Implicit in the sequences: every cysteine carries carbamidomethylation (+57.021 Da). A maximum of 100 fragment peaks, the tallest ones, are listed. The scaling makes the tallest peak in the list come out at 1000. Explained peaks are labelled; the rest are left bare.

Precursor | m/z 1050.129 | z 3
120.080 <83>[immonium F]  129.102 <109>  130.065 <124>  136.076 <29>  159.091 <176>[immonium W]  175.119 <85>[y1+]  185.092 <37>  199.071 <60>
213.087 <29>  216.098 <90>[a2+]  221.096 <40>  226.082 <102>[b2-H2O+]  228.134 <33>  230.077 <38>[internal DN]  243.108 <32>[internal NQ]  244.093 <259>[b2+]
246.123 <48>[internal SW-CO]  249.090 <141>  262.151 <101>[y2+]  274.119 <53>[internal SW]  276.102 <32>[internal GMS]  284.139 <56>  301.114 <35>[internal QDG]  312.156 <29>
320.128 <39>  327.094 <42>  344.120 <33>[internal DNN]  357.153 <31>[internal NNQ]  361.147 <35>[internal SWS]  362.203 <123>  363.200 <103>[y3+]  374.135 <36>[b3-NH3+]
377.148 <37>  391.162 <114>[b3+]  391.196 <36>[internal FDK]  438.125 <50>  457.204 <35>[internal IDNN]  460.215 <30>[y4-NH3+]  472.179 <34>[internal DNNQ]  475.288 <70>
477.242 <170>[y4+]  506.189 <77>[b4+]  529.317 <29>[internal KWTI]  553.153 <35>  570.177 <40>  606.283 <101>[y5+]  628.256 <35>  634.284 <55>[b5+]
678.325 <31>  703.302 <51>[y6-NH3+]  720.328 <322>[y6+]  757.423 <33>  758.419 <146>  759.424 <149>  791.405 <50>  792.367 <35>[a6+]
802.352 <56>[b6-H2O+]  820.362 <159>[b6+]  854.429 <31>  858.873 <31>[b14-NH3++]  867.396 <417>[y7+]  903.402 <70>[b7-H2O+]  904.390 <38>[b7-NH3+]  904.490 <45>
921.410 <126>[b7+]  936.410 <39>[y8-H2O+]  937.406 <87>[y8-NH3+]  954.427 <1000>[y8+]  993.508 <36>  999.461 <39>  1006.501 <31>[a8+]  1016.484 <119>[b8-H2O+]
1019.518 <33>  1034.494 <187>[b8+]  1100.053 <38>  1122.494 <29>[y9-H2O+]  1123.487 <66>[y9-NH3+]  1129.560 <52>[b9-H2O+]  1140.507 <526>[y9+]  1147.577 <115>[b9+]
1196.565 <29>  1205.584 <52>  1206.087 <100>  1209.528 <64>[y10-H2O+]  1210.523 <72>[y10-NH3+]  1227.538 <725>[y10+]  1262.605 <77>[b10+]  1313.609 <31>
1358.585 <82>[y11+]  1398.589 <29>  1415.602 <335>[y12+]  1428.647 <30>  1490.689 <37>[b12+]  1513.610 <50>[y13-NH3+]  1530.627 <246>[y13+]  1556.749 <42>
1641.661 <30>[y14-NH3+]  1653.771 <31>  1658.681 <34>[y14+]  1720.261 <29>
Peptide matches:
  NEFDKWTIIDNNQDGMSWSFNENTSR	0.99
Modifications: none; Chemical formula: C135H194N38O48S; Calculated monoisotopic mass: 3147.3628 Da; Matched intensity: 77%; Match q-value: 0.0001

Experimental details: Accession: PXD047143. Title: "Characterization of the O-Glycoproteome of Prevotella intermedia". The analysed material came from Prevotella intermedia ATCC 25611 = DSM 20706. Recorded for this sample: strain: ATCC 25611. The digesting enzyme was trypsin. Acquisition instrument: Orbitrap Fusion Lumos.